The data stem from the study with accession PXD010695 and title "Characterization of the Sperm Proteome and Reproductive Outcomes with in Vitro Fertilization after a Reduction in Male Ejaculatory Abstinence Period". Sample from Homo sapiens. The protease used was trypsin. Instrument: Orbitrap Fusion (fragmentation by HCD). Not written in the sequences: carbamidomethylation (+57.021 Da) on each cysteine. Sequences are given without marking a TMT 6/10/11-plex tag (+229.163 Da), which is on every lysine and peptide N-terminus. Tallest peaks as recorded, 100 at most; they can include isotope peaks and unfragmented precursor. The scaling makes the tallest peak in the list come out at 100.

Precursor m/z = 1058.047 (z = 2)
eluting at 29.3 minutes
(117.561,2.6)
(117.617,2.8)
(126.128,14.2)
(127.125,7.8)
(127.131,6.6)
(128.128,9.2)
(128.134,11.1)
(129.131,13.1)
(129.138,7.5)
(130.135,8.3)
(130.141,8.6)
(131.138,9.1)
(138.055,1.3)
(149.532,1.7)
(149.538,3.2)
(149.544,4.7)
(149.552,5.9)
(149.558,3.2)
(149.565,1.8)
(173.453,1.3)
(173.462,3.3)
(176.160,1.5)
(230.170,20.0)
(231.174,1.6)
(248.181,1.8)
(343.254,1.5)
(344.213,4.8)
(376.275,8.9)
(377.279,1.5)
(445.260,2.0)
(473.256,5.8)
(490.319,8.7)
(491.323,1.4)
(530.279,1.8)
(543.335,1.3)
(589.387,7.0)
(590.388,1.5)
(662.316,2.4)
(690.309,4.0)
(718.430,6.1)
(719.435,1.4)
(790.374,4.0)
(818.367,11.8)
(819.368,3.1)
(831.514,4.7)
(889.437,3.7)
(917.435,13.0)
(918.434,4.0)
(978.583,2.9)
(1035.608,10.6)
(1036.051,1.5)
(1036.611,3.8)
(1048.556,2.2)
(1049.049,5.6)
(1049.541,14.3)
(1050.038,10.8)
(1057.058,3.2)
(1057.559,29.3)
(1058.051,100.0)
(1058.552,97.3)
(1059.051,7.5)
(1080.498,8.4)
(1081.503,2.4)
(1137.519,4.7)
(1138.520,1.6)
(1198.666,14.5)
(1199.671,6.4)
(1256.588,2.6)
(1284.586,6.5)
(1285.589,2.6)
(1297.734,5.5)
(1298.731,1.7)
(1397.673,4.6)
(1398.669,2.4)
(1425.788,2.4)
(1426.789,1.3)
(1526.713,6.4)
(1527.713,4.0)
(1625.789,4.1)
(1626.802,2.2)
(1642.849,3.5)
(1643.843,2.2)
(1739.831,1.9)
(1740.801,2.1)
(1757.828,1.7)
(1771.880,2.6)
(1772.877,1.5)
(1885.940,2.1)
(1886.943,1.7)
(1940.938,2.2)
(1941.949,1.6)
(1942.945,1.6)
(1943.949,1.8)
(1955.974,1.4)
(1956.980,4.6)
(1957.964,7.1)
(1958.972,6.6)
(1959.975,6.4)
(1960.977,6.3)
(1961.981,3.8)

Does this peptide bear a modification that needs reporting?
No.

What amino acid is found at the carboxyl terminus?
Residue: lysine (K).

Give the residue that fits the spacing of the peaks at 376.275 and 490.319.
Gap 114.044: asparagine (N), residue mass 114.043.

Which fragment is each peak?
376.275 y1, 490.319 y2, 589.387 y3, 718.430 y4, 831.514 y5, 978.583 y6, 1035.608 y7, 1198.666 y8, 1297.734 y9, 1425.788 y10, 1642.849 y12, 1771.880 y13, 344.213 b1, 473.256 b2, 530.279 b3, 690.309 b4, 818.367 b5, 917.435 b6, 1080.498 b7, 1137.519 b8, 1284.586 b9, 1397.673 b10, 1526.713 b11, 1625.789 b12, 1739.831 b13, 445.260 a2, 662.316 a4, 790.374 a5, 889.437 a6, 1256.588 a9, 1049.049 parent-18^2, 1049.541 parent-17^2, 1058.051 parent^2, 230.170 tag ion, 126.128 reporter ion, 127.125 reporter ion, 127.131 reporter ion, 128.128 reporter ion, 128.134 reporter ion, 129.131 reporter ion, 129.138 reporter ion, 130.135 reporter ion, 130.141 reporter ion, 131.138 reporter ion, 231.174 tag ion+i, 377.279 y1+i, 491.323 y2+i, 590.388 y3+i, 719.435 y4+i, 819.368 b5+i, 918.434 b6+i, 1036.611 y7+i, 1050.038 parent-17^2+i, 1058.552 parent^2+i, 1059.051 parent^2+2i, 1081.503 b7+i, 1138.520 b8+i, 1199.671 y8+i, 1285.589 b9+i, 1298.731 y9+i, 1398.669 b10+i, 1426.789 y10+i, 1527.713 b11+i, 1626.802 b12+i, 1643.843 y12+i, 1772.877 y13+i

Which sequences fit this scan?
* NEGCQVYGFLEVNK [99%]

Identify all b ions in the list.
b1, b2, b3, b4, b5, b6, b7, b8, b9, b10, b11, b12 and b13.

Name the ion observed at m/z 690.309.
The peak at m/z 690.309 comes from b4, that is, the first 4 residues (NEGC), charge 1+.